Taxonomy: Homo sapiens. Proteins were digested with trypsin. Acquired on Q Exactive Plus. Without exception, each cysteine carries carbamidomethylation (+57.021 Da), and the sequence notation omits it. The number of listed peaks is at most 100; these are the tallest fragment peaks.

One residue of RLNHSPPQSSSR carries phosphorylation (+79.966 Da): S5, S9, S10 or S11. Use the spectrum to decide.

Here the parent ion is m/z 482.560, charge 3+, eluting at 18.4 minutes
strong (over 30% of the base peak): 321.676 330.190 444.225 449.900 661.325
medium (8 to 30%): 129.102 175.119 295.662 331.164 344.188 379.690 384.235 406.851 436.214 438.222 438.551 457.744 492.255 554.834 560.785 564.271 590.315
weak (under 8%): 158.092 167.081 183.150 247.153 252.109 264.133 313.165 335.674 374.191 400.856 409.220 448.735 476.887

RLNHS[Phospho]PPQSSSR, modified at S5. y7++ at 379.690, y4 at 436.214 and y6 at 661.325: consistent with S5, not with S9. The ion evidence from y7++ at 379.690, y4 at 436.214 and y6 at 661.325 matches a modified S5 and not a modification on S10. When tested against y7++ at 379.690, y4 at 436.214 and y6 at 661.325, the placement at S5 holds and the placement at S11 does not.

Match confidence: very high
Assignments:
- 158.092: y1-NH3
- 175.119: y1
- 252.109: internal NH
- 295.662: b5-H3PO4++
- 331.164: y6++
- 344.188: b6-H3PO4++
- 379.690: y7++
- 384.235: b3
- 436.214: y4
- 449.900: precursor-H3PO4+++
- 476.887: precursor-NH3+++
- 564.271: y5
- 590.315: b5-H3PO4
- 661.325: y6